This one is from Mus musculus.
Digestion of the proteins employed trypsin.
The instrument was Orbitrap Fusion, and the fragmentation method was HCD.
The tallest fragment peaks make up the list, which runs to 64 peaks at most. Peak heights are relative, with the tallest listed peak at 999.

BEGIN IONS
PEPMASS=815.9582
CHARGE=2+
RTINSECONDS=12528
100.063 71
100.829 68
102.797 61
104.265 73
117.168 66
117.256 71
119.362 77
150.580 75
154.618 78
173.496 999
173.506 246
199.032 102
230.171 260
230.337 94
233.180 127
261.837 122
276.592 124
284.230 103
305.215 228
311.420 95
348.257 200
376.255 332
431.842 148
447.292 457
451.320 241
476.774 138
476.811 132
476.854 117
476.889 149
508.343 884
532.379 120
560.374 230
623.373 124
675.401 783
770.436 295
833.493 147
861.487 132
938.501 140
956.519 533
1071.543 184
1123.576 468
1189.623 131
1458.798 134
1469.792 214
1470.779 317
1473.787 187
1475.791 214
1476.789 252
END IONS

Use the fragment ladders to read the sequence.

At charge 2+, a precursor m/z of 815.9582 gives a neutral mass of 1629.902 Da.

In the y series, reading runs from the C-terminus and begins at water plus a proton (19.018):
y1 451.320: +432.302 = K(+304.21)
y2 508.343: +57.023 = G
y3 623.373: +115.030 = D
y4 770.436: +147.063 = F
y5 956.519: +186.083 = W
y6 1071.543: +115.024 = D
Beyond the last y ion, up to the whole peptide (MH+): 559.37 = a gap (could be R + V, after taking off the terminal +304.21, in either order)

For the b series, read from the N-terminus and start from a proton (1.007):
b1 376.255: +375.248 = A with the terminal +304.21
b2 447.292: +71.037 = A
b3 560.374: +113.082 = L/I
b4 675.401: +115.027 = D
b5 861.487: +186.086 = W
b7 1123.576: +262.089 = a gap (could be D + F, or M + M, in either order)
MH+ less water exceeds the last b ion by 489.32, corresponding to a gap (could be G + K(+304.21), in either order)

The peptide assignment is (tmtpro)-AAIDWFDGK(tmtpro), for which the calculated mass is 1629.901 Da. These steps cannot tell L from I.

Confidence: confident
Fragment assignments:
ion	m/z
cleaved tag	305.215
a(1)	348.257
b(1)	376.255
b(2)	447.292
y(1)	451.320
y(2)	508.343
a(3)	532.379
b(3)	560.374
y(3)	623.373
b(4)	675.401
y(4)	770.436
b(5)	861.487
y(5)-H2O	938.501
y(5)	956.519
y(6)	1071.543
b(7)	1123.576